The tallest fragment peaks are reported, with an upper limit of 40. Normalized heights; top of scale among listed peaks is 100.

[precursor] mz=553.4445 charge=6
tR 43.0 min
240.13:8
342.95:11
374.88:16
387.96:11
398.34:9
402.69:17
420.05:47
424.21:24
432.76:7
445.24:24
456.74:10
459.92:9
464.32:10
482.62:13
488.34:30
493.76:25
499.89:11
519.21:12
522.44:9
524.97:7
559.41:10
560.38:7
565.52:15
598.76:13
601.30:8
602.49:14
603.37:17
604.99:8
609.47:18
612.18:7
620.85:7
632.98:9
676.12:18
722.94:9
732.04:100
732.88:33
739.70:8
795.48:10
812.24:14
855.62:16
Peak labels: 488.34 y4; 603.37 y5; 632.98 y11^2; 732.04 y13^2; 855.62 y15^2; 420.05 b7^2; 612.18 b11^2; 676.12 b12^2; 565.52 b15^3
ID: KGHVLFRPTVSQQQSC[+57.0215]PTC[+57.0215]STSLLN[+0.9840]GHFK
Match confidence: 0.85
Modifications: carbamidomethylation on C16, carbamidomethylation on C19 and deamidation on N25
Chemical formula: C143H227N43O44S2
Calculated monoisotopic mass: 3314.6289 Da
Protein match: Inter-alpha-trypsin inhibitor heavy chain H1 (ITIH1, P19827)
Protein positions: 229-257
Organism: Homo sapiens
Precursor neutral mass: 3314.623 Da
Stretches of unproven order: K1-R7, P8-S11, P17-T18, C19-L24, G26-K29

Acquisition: Sample origin: Homo sapiens. Sample details: material: blood plasma, immunodepleted of 14 abundant proteins. Proteins were digested with trypsin. The peptide ions were fragmented by CID; the mass spectrometer was LTQ Orbitrap Elite. MS2 resolution: low (0.5 m/z tolerance).